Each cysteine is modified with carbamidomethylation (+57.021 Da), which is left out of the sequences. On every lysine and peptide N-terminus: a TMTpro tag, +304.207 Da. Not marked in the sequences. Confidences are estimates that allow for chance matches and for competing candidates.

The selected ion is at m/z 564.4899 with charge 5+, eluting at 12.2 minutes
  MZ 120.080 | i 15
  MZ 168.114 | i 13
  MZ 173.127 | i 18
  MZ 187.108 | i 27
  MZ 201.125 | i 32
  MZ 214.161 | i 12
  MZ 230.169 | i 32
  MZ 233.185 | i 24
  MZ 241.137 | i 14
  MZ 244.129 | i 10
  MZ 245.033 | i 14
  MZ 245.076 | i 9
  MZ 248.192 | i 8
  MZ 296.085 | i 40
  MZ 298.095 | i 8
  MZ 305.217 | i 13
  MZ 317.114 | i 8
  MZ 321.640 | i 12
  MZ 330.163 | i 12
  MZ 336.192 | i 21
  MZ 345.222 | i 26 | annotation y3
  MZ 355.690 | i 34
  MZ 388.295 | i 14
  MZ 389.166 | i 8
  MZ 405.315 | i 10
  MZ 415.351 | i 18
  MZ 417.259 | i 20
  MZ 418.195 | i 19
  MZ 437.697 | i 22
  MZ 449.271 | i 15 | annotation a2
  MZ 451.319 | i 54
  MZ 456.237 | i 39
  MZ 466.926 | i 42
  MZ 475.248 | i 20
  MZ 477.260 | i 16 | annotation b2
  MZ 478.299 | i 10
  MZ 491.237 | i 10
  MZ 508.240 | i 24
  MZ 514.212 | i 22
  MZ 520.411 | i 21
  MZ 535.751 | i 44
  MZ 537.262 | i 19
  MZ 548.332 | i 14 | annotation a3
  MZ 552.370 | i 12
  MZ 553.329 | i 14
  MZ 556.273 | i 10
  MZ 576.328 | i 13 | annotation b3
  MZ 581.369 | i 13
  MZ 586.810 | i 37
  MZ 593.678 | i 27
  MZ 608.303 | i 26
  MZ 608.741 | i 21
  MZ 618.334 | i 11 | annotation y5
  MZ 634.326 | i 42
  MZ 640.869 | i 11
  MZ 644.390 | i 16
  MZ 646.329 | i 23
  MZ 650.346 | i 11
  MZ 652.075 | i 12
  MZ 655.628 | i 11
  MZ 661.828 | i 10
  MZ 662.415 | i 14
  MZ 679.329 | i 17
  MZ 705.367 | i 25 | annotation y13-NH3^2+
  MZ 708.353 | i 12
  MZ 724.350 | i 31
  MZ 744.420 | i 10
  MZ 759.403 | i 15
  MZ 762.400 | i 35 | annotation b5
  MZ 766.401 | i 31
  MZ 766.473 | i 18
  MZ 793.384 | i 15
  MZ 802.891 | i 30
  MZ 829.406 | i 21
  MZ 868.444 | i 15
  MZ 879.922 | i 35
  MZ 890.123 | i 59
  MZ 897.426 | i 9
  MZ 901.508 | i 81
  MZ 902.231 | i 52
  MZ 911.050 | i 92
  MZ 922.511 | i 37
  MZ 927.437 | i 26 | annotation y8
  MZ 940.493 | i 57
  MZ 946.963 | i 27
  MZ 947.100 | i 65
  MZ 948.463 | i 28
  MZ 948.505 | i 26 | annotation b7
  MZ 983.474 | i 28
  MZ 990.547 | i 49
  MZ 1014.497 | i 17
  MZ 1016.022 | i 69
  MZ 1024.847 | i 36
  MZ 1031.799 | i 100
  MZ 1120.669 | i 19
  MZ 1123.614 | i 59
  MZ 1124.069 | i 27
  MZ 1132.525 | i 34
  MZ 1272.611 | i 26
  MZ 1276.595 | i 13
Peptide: DGVADVSIEDSVISLSGDHCIIGR (prob. 90%)
Modified residues: only the fixed ones; Formula: C112[13C]7H197N31[15N]2O43S; Calculated mass: 2817.4139 Da; Precursor error: -0.3 ppm; Explained intensity: 8%; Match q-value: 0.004; Source protein: Superoxide dismutase [Cu-Zn] (SOD1, P00441); Protein positions: 93-116; Protein's organism: Homo sapiens; Measured neutral mass: 2817.413 Da; Order taken from the database: D1-G2, A4-D5, V6-S7, I8-S16, G17-H19, C20-I21, I22-R24

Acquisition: The sample was sourced from Homo sapiens. Conditions of this sample: run type: fraction series; material: spinal cord tissue; extract: high-pH reversed-phase peptide fraction; fraction: 58. Protease used: trypsin. Acquired on Orbitrap Astral with HCD.